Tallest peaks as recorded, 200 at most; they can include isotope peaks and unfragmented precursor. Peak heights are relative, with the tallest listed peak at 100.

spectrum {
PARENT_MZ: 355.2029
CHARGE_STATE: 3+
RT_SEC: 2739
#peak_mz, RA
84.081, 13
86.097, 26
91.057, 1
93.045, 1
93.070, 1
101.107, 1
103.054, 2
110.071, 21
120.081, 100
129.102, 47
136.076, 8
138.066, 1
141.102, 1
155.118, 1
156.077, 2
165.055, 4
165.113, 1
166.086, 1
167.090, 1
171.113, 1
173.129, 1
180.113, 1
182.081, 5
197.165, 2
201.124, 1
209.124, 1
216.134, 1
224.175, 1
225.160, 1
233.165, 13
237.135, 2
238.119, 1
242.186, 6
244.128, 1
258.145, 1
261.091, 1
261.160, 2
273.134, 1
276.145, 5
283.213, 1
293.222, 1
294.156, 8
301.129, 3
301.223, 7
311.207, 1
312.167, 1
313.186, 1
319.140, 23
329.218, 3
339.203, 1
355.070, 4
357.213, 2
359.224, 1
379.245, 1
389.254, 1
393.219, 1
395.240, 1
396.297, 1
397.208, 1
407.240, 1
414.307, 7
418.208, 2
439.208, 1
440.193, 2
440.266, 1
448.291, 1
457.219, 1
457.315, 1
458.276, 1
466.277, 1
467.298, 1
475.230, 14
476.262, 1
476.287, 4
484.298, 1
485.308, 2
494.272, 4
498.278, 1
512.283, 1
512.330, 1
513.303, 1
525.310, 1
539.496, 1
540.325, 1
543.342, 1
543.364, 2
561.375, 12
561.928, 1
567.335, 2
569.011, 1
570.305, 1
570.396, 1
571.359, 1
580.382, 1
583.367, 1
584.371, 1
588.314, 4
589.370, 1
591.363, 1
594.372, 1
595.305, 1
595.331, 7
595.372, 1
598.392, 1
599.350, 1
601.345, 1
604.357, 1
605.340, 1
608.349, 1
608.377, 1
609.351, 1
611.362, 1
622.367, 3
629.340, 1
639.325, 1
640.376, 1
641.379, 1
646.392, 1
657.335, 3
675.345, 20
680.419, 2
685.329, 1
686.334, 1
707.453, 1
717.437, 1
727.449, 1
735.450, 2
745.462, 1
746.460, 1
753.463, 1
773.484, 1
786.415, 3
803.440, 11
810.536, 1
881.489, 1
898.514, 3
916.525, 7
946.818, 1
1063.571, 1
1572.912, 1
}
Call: FLKSLGVHY
Confidence in the match: confident
Next best: none
Mass error: +0.6 ppm
Intensity explained: 71%
Backbone bonds with an ion: 8 of 8
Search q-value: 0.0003
Protein match: Nuclear prelamin A recognition factor (NARF, Q9UHQ1)
Residues: 124-132
Protein's organism: Homo sapiens
Fragment matches: [(84.081, "K-NH3 immonium"), (86.097, "L/I immonium"), (101.107, "K immonium"), (110.071, "H immonium"), (120.081, "F immonium"), (136.076, "Y immonium"), (171.113, "internal LG"), (173.129, "internal SL-CO"), (182.081, "y1+"), (201.124, "internal SL"), (216.134, "internal KS"), (233.165, "a2+"), (237.135, "internal VH"), (238.119, "y4++"), (242.186, "internal LK"), (258.145, "internal SLG"), (261.160, "b2+"), (294.156, "internal GVH"), (301.129, "y2-H2O+"), (311.207, "internal LKS-H2O"), (319.140, "y2+"), (329.218, "internal LKS"), (357.213, "internal SLGV"), (389.254, "b3+"), (393.219, "y7-H2O++"), (407.240, "internal LGVH"), (418.208, "y3+"), (448.291, "a4+"), (457.219, "y4-H2O+"), (458.276, "b4-H2O+"), (475.230, "y4+"), (476.287, "b4+"), (561.375, "a5+"), (571.359, "b5-H2O+"), (588.314, "y5+"), (589.370, "b5+"), (646.392, "b6+"), (657.335, "y6-H2O+"), (675.345, "y6+"), (727.449, "b7-H2O+"), (745.462, "b7+"), (746.460, "b7+ M+1"), (786.415, "y7-NH3+"), (803.440, "y7+"), (898.514, "y8-H2O+"), (916.525, "y8+")]

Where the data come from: The study covers Homo sapiens and Human immunodeficiency virus 1. Experimental condition: strain: CD4.221-C*12:02; material: B lymphoblastoid cells; treatment: HIV-1 NL4-3 PolV472A infection; genotype: virus Pol V472A mutant; time: 3 days post infection; extract: HLA class I peptides (W6/32 immunoprecipitation); fraction: even fraction pool. The peptides under study were measured in the absence of a protease digestion step. Spectra from Q Exactive HF.